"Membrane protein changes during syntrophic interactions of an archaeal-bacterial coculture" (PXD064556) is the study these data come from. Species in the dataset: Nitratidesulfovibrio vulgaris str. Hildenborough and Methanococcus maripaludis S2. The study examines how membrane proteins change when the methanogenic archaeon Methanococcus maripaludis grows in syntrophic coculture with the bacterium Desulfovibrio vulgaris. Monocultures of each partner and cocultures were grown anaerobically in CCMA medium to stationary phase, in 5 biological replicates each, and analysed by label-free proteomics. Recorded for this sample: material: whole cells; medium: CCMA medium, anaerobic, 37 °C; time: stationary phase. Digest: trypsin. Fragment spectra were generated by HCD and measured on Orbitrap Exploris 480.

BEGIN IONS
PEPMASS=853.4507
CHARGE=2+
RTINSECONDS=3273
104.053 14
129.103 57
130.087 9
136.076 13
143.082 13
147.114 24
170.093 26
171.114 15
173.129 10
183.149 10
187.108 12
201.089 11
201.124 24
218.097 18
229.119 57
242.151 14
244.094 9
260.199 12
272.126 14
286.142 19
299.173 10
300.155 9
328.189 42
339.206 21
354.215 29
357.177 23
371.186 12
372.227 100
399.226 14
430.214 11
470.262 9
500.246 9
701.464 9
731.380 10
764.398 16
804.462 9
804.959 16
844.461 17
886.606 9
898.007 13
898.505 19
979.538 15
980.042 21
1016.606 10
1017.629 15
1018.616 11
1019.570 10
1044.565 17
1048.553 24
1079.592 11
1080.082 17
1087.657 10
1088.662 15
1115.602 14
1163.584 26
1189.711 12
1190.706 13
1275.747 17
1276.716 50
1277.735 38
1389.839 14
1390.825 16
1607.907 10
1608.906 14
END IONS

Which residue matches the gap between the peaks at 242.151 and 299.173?
Gap 57.022: glycine (G), residue mass 57.021.

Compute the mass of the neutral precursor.
In daltons, 1704.887, from (m/z − 1.00728) × 2.

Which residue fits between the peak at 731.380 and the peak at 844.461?
Gap: 113.081 | Match: leucine or isoleucine (L/I) | Residue mass: 113.084

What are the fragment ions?
y1+ +K (147.114); y4+ +PGA (372.227); y7+ +DMI (731.380); y8+ +L (844.461); y10+ +GF (1048.553); y11+ +D (1163.584); b3+ +AGL (242.151); b4+ +G (299.173); b5+ +M (430.214); y1-H2O+ (129.103); y1-NH3+ (130.087); y2-NH3+ (201.124); y4-H2O+ (354.215); int. LDG (286.142); int. IPGA (339.206); immonium M (104.053)

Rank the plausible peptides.
AGLGMLDGFLDMIPGAK (confidence 0.90)
Likely interfering peptide: LDVAAEYSVSMLSTAMALKEALIK (3+), giving b2+ (229.119); y2+ (260.199); b3+ (328.189); b4+ (399.226); b5+ (470.262); y6+ (701.464); y10+ (1087.657); y12+ (1275.747)